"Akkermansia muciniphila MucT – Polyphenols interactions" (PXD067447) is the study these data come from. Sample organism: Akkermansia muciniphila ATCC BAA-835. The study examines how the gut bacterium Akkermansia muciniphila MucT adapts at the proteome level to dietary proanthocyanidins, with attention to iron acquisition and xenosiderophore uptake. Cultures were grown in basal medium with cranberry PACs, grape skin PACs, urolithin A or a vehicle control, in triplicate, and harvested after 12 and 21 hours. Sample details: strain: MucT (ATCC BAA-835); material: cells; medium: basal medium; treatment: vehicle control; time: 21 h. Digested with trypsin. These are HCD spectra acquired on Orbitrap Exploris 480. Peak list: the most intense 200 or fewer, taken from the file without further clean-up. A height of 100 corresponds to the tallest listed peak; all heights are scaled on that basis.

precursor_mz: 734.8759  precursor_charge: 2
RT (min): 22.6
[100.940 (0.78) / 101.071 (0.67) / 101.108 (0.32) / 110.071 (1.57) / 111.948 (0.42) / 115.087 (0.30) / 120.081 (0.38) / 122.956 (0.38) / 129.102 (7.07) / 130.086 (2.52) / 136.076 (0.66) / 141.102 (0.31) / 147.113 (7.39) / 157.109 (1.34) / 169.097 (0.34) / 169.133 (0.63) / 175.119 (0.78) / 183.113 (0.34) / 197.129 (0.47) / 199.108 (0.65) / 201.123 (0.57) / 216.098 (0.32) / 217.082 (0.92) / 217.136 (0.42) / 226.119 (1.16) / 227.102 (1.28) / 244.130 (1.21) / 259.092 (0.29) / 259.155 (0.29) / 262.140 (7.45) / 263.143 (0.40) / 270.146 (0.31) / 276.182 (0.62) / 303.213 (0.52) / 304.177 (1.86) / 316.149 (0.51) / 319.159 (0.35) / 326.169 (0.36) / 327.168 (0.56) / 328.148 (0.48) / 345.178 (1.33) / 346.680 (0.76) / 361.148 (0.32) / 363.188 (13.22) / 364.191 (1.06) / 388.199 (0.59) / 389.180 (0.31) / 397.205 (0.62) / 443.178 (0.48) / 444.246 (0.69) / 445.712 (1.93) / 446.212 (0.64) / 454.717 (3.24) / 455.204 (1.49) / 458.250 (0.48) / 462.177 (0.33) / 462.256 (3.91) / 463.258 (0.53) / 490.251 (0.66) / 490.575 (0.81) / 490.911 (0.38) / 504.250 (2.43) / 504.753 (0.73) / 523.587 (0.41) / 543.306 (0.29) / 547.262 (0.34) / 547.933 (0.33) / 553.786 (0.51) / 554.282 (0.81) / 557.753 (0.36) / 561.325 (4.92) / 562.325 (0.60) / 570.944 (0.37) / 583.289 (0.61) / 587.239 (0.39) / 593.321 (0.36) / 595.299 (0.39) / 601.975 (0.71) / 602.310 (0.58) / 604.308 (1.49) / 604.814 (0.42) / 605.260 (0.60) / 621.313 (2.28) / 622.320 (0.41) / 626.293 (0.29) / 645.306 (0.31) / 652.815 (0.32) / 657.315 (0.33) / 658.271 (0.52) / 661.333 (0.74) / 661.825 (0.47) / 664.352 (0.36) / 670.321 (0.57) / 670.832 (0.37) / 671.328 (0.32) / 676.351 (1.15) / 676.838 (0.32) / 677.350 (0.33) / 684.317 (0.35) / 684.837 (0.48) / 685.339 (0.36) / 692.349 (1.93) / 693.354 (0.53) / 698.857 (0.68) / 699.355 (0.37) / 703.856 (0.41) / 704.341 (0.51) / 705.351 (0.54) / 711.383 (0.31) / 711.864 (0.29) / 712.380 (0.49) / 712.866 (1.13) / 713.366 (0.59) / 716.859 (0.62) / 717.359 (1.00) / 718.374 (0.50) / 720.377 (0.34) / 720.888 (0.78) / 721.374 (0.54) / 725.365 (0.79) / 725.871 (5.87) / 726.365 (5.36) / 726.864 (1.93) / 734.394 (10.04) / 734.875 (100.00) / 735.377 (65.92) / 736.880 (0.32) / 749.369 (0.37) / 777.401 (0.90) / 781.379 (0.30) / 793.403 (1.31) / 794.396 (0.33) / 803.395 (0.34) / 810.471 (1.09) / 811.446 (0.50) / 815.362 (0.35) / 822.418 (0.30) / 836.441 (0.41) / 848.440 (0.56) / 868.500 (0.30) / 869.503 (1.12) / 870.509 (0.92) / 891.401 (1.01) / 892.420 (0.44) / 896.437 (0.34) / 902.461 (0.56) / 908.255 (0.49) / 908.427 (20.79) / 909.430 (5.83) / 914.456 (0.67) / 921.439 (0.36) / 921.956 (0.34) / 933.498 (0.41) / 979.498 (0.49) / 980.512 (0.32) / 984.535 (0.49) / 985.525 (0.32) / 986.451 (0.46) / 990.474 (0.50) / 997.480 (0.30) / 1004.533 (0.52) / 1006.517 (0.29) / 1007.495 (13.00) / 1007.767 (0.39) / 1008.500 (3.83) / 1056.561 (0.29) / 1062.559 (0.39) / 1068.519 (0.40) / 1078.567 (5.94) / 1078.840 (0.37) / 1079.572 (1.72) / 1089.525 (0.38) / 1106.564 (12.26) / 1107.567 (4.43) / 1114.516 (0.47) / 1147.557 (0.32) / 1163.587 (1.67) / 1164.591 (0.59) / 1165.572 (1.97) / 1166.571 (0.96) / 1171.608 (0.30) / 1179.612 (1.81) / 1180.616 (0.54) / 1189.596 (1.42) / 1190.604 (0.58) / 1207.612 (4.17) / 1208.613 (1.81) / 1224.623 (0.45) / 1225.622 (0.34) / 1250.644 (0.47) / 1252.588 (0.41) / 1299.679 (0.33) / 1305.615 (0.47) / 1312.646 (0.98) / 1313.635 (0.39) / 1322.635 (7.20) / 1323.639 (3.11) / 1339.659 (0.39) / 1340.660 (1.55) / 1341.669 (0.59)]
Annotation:
147.113  y1
262.140  y2
363.188  y3
462.256  y4
561.325  y5
676.351  y6
777.401  y7
848.440  y8
1068.519  y10
1165.572  y11
583.289  y11^2
1312.646  y12
304.177  b2
458.250  b4
621.313  b5
692.349  b6
346.680  b6^2
793.403  b7
397.205  b7^2
908.427  b8
454.717  b8^2
1007.495  b9
504.250  b9^2
1106.564  b10
553.786  b10^2
1207.612  b11
604.308  b11^2
1322.635  b12
661.825  b12^2
129.102  y1-H2O
130.086  y1-NH3
244.130  y2-H2O
345.178  y3-H2O
444.246  y4-H2O
1147.557  y11-H2O
388.199  b7-H2O^2
891.401  b8-NH3
445.712  b8-H2O^2
990.474  b9-NH3
1189.596  b11-H2O
595.299  b11-H2O^2
1305.615  b12-NH3
652.815  b12-H2O^2
276.182  a2
593.321  a5
664.352  a6
979.498  a9
1078.567  a10
1179.612  a11
725.871  prec-H2O^2
734.875  prec^2
183.113  internal VT-H2O
201.123  internal VT
217.082  internal TD
316.149  internal TDV
389.180  internal PGYA
605.260  internal PGYATD
101.108  imm. K
120.081  imm. F
136.076  imm. Y
263.143  y2 M+1
364.191  y3 M+1
446.212  b8-H2O^2 M+1
463.258  y4 M+1
504.753  b9^2 M+1
562.325  y5 M+1
604.814  b11^2 M+1
622.320  b5 M+1
677.350  y6 M+1
693.354  b6 M+1
735.377  prec^2 M+1
909.430  b8 M+1
1008.500  b9 M+1
1079.572  a10 M+1
1107.567  b10 M+1
1166.571  y11 M+1
1180.616  a11 M+1
1190.604  b11-H2O M+1
1208.613  b11 M+1
1323.639  b12 M+1
Candidates: {"RFPGYATDVVTDK": 0.99}
Mods: none
Monoisotopic mass: 1467.7358 Da
Error: +1.0 ppm
Intensity explained: 82%
Cleavages seen: 12 of 12
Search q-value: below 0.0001
Measured neutral mass: 1467.737 Da
Stretches of unproven order: none